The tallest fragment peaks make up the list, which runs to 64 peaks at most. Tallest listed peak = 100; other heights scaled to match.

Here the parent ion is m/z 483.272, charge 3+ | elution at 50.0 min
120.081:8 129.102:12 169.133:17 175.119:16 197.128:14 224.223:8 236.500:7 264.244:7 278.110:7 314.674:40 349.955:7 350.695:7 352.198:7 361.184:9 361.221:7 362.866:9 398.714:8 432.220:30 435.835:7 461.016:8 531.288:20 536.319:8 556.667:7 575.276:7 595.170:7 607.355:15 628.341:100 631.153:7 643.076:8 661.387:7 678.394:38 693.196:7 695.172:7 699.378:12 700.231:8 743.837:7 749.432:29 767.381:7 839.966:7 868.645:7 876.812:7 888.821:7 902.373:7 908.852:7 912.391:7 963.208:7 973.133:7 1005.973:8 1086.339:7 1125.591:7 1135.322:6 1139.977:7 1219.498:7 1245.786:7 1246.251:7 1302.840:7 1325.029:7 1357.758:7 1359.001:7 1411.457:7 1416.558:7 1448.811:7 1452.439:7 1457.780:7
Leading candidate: LHTIAAAAAPVAGER
Conf.: firm, 99%
Modified residues: none
Chemical formula: C63H106N20O19
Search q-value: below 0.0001
Protein: Branched-chain-amino-acid aminotransferase (CHLRE_05g245900v5, A0A2K3DS60)
Protein positions: 40-54
Taxon: Chlamydomonas reinhardtii
Fragment annotation:
120.081 8 none
129.102 12 none
169.133 17 int(PV-CO)
175.119 16 y1
197.128 14 int(PV)
224.223 8 none
236.500 7 none
264.244 7 none
278.110 7 none
314.674 40 y6++
349.955 7 none
350.695 7 none
352.198 7 b3
361.184 9 y3
361.221 7 none
362.866 9 none
398.714 8 none
432.220 30 y4
435.835 7 none
461.016 8 none
531.288 20 y5
536.319 8 b5
556.667 7 none
575.276 7 none
595.170 7 none
607.355 15 b6
628.341 100 y6
631.153 7 none
643.076 8 none
661.387 7 none
678.394 38 b7
693.196 7 none
695.172 7 none
699.378 12 y7
700.231 8 none
743.837 7 none
749.432 29 b8
767.381 7 none
839.966 7 none
868.645 7 none
876.812 7 none
888.821 7 none
902.373 7 none
908.852 7 none
912.391 7 none
963.208 7 none
973.133 7 none
1005.973 8 none
1086.339 7 none
1125.591 7 none
1135.322 6 none
1139.977 7 none
1219.498 7 none
1245.786 7 none
1246.251 7 none
1302.840 7 none
1325.029 7 none
1357.758 7 none
1359.001 7 none
1411.457 7 none
1416.558 7 none
1448.811 7 none
1452.439 7 none
1457.780 7 none

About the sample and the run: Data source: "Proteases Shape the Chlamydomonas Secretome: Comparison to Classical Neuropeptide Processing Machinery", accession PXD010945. Taxonomy: Chlamydomonas reinhardtii. Sample conditions: material: soluble secretome of mating gametes; extract: SDS-PAGE gel slice, tryptic digest. Peptides were generated by digestion with trypsin. Measured on Orbitrap Fusion.